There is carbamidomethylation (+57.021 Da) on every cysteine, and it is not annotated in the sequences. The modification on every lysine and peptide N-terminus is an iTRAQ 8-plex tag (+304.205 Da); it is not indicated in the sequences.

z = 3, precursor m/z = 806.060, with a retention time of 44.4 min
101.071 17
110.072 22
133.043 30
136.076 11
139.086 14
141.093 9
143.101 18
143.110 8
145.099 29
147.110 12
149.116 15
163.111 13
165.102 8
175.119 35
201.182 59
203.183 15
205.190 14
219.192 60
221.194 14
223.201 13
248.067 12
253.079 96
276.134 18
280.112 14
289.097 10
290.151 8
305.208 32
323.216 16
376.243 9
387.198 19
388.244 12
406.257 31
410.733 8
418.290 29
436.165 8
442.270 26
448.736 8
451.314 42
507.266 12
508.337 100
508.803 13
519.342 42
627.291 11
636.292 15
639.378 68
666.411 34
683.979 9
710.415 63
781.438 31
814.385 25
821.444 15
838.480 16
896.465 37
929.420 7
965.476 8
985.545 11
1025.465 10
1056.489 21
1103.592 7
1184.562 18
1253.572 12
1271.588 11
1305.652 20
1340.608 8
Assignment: TLFDDCQSCFQAMGK
How sure: 0.99
Other possibilities: -
Mods: only the fixed ones
Formula: C89[13C]14H162N26[15N]2O32S3
Theoretical neutral mass: 2415.1482 Da
Cleavages seen: 14 of 14
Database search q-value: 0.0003
Protein match: Putative oxidoreductase GLYR1-like protein (C7M84_019180, A0A423SFH2)
Order not shown by the fragments: none
Peaks accounted for:
451.314: y1
508.337: y2
639.378: y3
710.415: y4
838.480: y5
985.545: y6
406.257: b1
519.342: b2
666.411: b3
781.438: b4
896.465: b5
1056.489: b6
1184.562: b7
1271.588: b8
821.444: y5-17
1253.572: b8-18
436.165: internal-CFQ
101.071: immonium Q
133.043: immonium C(cam)

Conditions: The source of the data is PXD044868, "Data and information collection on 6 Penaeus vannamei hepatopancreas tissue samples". Organism(s): Penaeus vannamei. Digestion of the proteins employed trypsin. Mass spectrometer: Q Exactive HF.